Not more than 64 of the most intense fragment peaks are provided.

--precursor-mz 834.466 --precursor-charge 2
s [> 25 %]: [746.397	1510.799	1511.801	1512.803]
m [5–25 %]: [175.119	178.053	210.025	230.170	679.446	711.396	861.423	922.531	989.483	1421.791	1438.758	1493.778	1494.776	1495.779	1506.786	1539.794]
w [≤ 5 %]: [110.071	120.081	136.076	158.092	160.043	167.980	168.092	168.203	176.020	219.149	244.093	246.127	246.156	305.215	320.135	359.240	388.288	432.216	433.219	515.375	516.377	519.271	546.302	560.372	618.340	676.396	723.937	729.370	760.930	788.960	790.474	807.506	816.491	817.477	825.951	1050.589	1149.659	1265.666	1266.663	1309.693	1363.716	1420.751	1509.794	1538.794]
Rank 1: FVK[TMTpro]QDQVC[Carbamidomethyl]IAR
Confidence in the match: 0.99
Not ruled out: n/a
Modifications: a TMTpro tag on K3 and carbamidomethylation on C8
Chemical formula: C67[13C]7H123N19[15N]2O20S
Monoisotopic mass: 1666.9150 Da
Share of listed intensity explained: 29%
Cleavages seen: 10 of 10
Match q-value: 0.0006
Measured neutral mass: 1666.917 Da
Peak labels: immonium F = 120.081, y1-NH3 = 158.092, y1 = 175.119, a2 = 219.149, y2 = 246.156, cleaved tag = 305.215, y3 = 359.240, y4 = 519.271, y5 = 618.340, int K[TMTpro]QD = 676.396, b3 = 679.446, y9²⁺ = 711.396, y6-NH3 = 729.370, y6 = 746.397, y10²⁺ = 760.930, b4-NH3 = 790.474, b4 = 807.506, parent-NH3²⁺ = 825.951, y7 = 861.423, b5 = 922.531, y8 = 989.483, b6 = 1050.589, b7 = 1149.659, b8 = 1309.693, y9 = 1421.791

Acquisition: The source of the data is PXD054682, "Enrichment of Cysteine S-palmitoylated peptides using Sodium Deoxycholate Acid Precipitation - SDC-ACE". Species in the dataset: Acyrthosiphon pisum and Mus musculus. The sample: material: tissue membrane protein fraction (pooled TMT mix of six tissues); tmt channels: kidney, heart, brain, liver, brown adipose tissue, white adipose tissue (2 replicates each), tissue mixture; extract: SDC-ACE enriched de-palmitoylated peptides; method: TMTpro labelling, high pH RP fractionation, Orbitrap Exploris 480, HCD; fraction: high pH fraction 04. The proteins underwent trypsin digestion. MS2 fragmentation method: HCD.